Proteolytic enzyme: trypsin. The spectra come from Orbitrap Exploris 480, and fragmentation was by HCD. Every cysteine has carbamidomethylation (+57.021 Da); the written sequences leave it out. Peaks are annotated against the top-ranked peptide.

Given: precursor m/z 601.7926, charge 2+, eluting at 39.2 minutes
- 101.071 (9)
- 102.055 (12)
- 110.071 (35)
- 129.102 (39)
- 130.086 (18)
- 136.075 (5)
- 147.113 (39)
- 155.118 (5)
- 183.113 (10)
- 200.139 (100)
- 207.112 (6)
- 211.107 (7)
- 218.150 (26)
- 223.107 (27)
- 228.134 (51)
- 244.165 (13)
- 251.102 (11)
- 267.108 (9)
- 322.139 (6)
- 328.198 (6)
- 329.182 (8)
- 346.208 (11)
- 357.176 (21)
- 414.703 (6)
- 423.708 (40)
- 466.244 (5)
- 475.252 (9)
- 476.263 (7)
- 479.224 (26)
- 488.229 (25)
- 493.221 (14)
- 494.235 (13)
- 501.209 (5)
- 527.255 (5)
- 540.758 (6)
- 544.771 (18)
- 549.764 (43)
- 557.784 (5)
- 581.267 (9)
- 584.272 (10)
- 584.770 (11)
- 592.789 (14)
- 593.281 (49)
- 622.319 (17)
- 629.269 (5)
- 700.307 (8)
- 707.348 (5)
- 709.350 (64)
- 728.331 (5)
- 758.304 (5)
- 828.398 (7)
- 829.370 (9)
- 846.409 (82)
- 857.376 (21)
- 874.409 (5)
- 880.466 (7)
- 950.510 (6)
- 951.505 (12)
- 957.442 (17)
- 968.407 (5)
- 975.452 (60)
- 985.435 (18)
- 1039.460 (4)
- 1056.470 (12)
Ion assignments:
* 147.11 = y1
* 218.15 = y2
* 346.21 = y3
* 475.25 = y4
* 622.32 = y5
* 709.35 = y6
* 846.41 = y7
* 423.71 = y7++
* 975.45 = y8
* 488.23 = y8++
* 544.77 = y9++
* 228.13 = b2
* 357.18 = b3
* 494.24 = b4
* 581.27 = b5
* 728.33 = b6
* 857.38 = b7
* 985.44 = b8
* 493.22 = b8++
* 1056.47 = b9
* 129.10 = y1-H2O
* 130.09 = y1-NH3
* 328.20 = y3-H2O
* 828.40 = y7-H2O
* 414.70 = y7-H2O++
* 957.44 = y8-H2O
* 479.22 = y8-H2O++
* 211.11 = b2-NH3
* 968.41 = b8-NH3
* 200.14 = a2
* 329.18 = a3
* 592.79 = precursor-H2O++
* 593.28 = precursor-NH3++
* 267.11 = int. EH
* 501.21 = int. EHSF
* 101.07 = imm(Q)
* 102.06 = imm(E)
* 110.07 = imm(H)
Suggested sequence: NLEHSFEQAK
Assignment confidence: 99%
Mods: none
Formula: C52H79N15O18
Calculated mass: 1201.5728 Da
Mass error: -1.7 ppm
Intensity explained: 79%
Cleavages seen: 9 of 9
Taxon: Bacteroides intestinalis
Order not fixed by the main ion series: none